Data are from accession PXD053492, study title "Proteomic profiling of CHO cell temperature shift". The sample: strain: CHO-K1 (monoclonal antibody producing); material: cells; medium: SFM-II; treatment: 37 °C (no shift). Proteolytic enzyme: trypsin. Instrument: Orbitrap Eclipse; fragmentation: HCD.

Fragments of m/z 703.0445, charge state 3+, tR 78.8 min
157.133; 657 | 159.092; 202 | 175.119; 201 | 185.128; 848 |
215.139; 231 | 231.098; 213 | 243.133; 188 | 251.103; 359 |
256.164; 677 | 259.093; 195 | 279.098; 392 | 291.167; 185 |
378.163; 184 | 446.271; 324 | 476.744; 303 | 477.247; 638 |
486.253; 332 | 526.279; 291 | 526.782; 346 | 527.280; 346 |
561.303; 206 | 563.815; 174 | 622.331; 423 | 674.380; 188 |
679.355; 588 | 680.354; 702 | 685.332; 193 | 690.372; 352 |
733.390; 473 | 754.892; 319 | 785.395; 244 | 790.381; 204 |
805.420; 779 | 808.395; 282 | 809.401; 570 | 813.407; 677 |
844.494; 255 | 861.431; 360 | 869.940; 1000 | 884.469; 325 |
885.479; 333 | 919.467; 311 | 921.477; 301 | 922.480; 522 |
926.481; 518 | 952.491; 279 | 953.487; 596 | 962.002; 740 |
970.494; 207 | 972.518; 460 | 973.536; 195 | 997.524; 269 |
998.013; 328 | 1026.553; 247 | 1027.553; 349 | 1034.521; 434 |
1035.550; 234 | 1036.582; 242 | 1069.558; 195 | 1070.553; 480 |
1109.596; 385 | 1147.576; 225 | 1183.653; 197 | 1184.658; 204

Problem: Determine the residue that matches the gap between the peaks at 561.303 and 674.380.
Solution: Measured gap 113.077 versus residue mass 113.084: a match to leucine or isoleucine (L/I).

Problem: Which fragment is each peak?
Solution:
y16++ 869.940
b2+ 185.128
y15++ 805.420
y18++ 962.002
b3+ 256.164
a2+ 157.133
y18-NH3++ 953.487
y17++ 926.481
y10+ 1109.596
y16-NH3++ 861.431
y13++ 690.372
y4+ 446.271
y14++ 754.892
y19++ 997.524
y8+ 844.494
y5+ 561.303
y1+ 175.119
y6+ 674.380

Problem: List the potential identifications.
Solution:
1) LAALETEAAQHQAVIDGLTR (almost certain)
Another precursor seems to contribute: NSDRTPLVSVLLEGPPHSGK (3+), giving y3+ 291.167, y6+ 622.331, y7+ 679.355, y8+ 808.395, y9+ 921.477, b9+ 970.494, b10+ 1069.558